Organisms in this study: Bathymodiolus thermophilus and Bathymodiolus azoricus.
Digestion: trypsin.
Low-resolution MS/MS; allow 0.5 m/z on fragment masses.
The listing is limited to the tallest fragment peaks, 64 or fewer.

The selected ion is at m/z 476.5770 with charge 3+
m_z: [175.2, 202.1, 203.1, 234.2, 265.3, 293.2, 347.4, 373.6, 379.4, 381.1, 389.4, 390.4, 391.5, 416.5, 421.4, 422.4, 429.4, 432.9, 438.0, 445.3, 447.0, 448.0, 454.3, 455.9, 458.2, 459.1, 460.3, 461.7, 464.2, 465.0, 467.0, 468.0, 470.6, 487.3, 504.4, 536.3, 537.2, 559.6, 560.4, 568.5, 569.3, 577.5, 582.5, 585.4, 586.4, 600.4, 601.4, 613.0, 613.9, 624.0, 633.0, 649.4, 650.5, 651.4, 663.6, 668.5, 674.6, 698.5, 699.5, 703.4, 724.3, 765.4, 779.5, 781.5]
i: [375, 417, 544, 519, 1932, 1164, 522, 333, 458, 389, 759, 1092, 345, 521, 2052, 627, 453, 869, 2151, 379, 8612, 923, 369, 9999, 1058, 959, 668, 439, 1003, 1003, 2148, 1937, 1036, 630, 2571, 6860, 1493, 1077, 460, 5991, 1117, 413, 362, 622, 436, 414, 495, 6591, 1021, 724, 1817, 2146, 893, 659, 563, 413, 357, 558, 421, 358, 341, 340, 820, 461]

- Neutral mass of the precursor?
  1426.709 Da, where the mass equals 3 times (m/z − 1.00728).

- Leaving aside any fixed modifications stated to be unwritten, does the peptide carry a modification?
  None.

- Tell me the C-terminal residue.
  R (arginine).

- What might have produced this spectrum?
  1. YEKDDKLDFVR, firm

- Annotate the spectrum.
  175.2 is y1; 649.4 is y5; 389.4 is y6(2+); 568.5 is y9(2+); 633.0 is y10(2+); 293.2 is b2; 779.5 is b6; 390.4 is b6(2+); 559.6 is y9-H2O(2+); 265.3 is a2; 421.4 is y3 or b3; 438.0 is b7-H2O(2+) or y7-H2O(2+); 447.0 is y7(2+) or b7(2+); 504.4 is y8(2+) or b8(2+); 536.3 is y4 or b4; 650.5 is y5+i

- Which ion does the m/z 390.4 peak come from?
  The ion at m/z 390.4 is b6(2+), corresponding to the first 6 residues (YEKDDK), charge 2+.

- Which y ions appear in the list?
  y1, y5, y6, y9 and y10.

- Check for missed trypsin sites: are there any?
  2, on the C-terminal side of K3 and K6.